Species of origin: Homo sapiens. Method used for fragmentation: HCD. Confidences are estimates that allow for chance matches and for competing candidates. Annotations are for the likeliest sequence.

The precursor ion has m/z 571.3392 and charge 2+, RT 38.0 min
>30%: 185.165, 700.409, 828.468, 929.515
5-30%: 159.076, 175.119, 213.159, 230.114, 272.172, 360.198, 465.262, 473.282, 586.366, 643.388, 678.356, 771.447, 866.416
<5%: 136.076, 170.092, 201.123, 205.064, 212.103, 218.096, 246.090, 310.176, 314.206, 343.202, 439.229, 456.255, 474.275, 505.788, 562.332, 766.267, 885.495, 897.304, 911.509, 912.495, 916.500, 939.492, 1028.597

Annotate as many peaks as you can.
175.119 = y1 | 360.198 = y3 | 473.282 = y4 | 586.366 = y5 | 643.388 = y6 | 700.409 = y7 | 771.447 = y8 | 828.468 = y9 | 929.515 = y10 | 465.262 = y10^2 | 213.159 = b2 | 314.206 = b3 | 456.255 = y4-NH3 | 911.509 = y10-H2O | 912.495 = y10-NH3 | 505.788 = y11-H2O^2 | 185.165 = a2 | 562.332 = prec-H2O^2 | 159.076 = TG internal | 201.123 = VT internal | 212.103 = TGA-H2O internal | 230.114 = TGA internal

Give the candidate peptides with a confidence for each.
LVTGAGGLLGQR - 99%